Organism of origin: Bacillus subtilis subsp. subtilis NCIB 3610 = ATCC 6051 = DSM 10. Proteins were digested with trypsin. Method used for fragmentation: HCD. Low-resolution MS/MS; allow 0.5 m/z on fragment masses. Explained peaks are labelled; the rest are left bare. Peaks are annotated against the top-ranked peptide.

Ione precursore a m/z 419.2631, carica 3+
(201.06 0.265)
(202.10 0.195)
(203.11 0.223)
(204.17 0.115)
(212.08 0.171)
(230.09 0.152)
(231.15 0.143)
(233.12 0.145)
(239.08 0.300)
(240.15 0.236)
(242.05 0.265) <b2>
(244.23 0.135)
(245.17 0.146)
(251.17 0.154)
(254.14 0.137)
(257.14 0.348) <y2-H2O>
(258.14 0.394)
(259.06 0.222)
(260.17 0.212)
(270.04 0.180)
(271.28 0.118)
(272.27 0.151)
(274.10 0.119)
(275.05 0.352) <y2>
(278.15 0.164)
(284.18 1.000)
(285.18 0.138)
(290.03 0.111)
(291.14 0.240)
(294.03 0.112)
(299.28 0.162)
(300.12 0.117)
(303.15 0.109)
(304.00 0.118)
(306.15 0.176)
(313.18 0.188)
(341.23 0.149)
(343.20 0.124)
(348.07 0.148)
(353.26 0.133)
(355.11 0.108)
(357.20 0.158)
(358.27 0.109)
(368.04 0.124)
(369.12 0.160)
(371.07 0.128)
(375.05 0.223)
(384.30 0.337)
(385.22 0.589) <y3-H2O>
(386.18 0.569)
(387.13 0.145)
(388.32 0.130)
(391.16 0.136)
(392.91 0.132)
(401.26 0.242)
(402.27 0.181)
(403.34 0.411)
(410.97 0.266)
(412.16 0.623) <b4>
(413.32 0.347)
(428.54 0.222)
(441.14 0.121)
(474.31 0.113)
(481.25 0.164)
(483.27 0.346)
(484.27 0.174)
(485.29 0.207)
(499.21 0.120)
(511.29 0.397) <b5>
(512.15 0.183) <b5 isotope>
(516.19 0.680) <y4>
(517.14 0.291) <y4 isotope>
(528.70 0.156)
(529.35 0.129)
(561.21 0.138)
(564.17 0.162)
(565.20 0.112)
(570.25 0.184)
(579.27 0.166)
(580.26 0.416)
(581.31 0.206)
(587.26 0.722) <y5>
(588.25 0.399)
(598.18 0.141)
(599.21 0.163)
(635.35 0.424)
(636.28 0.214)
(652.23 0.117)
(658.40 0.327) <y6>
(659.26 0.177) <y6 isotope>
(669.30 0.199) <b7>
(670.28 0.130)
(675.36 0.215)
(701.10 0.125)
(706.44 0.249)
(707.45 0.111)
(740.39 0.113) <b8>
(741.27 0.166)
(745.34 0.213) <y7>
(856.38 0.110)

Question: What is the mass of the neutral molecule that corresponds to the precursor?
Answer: A neutral mass of 1254.767 Da follows from (m/z − 1.00728) × 3.

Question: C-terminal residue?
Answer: Lysine, written K.

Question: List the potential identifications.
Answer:
- KIGLVSAALQQK (confidence 0.99)

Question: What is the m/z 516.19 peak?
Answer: Identity of m/z 516.19: y4 - the last 4 residues (LQQK), charge 1+.

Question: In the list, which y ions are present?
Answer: y2, y4, y5, y6 and y7.

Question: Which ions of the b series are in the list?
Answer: b2, b4, b5, b7 and b8.

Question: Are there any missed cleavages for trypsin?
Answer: 1 (after K1).